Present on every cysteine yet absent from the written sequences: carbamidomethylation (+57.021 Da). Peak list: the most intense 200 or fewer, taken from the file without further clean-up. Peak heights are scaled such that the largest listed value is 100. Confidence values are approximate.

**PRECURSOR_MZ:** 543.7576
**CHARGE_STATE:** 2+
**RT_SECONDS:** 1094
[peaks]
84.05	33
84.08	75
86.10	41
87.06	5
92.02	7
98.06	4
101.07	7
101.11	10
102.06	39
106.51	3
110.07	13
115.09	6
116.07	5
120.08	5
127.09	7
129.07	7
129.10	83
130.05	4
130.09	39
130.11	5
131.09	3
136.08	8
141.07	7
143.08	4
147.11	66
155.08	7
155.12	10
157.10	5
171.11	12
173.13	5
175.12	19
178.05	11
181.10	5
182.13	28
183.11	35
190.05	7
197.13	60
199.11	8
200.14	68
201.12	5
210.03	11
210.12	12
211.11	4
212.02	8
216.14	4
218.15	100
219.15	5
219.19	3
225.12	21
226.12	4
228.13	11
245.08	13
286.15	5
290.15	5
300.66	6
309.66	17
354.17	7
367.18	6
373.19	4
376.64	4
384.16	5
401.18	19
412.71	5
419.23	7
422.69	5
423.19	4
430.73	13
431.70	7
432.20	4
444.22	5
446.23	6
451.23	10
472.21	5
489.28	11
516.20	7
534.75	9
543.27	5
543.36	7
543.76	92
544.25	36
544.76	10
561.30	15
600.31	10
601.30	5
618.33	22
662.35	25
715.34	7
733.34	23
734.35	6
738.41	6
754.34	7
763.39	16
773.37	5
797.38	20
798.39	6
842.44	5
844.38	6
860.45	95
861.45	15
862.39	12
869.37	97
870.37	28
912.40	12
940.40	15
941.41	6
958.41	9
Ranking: {"(pyro)-QLEDERDAK": 0.99}
PTMs: cyclisation to pyroglutamate on the N-terminus; Molecular formula: C44H71N13O19; Intensity explained: 64%; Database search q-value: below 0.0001; Taxon: Gibberella zeae; Measured neutral mass: 1085.501 Da; Stretches of unproven order: Q1-L2
Peak assignments: 84.05 a1; 84.08 immonium K-NH3; 86.10 immonium L/I; 101.07 immonium Q; 101.11 immonium K; 102.06 immonium E; 129.10 y1-H2O; 130.09 y1-NH3; 130.11 y1-H2O isotope; 131.09 y1-NH3 isotope; 147.11 y1; 197.13 a2; 200.14 y2-H2O; 201.12 y2-NH3; 218.15 y2; 219.15 y2 isotope; 225.12 b2; 245.08 ED internal; 286.15 ER internal; 300.66 y5-H2O++; 309.66 y5++; 354.17 b3; 367.18 y6++; 401.18 DER internal; 422.69 y7-H2O++; 423.19 y7-H2O++ isotope; 431.70 y7++; 432.20 y7++ isotope; 472.21 ERDA internal; 489.28 y4; 516.20 DERD internal; 534.75 p-H2O++; 543.76 p++; 600.31 y5-H2O; 601.30 y5-NH3; 618.33 y5; 715.34 y6-H2O; 733.34 y6; 734.35 y6 isotope; 754.34 b6; 844.38 y7-H2O; 862.39 y7; 869.37 b7; 870.37 b7 isotope; 912.40 a8; 940.40 b8

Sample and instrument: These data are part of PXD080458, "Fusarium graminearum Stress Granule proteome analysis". Biological source: Fusarium graminearum. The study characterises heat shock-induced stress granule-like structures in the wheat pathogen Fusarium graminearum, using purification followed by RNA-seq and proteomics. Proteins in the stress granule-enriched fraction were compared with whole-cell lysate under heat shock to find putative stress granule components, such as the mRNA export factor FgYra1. Experimental condition: extract: stress granule-enriched fraction. Digest: trypsin. Note that the instrument was Q Exactive.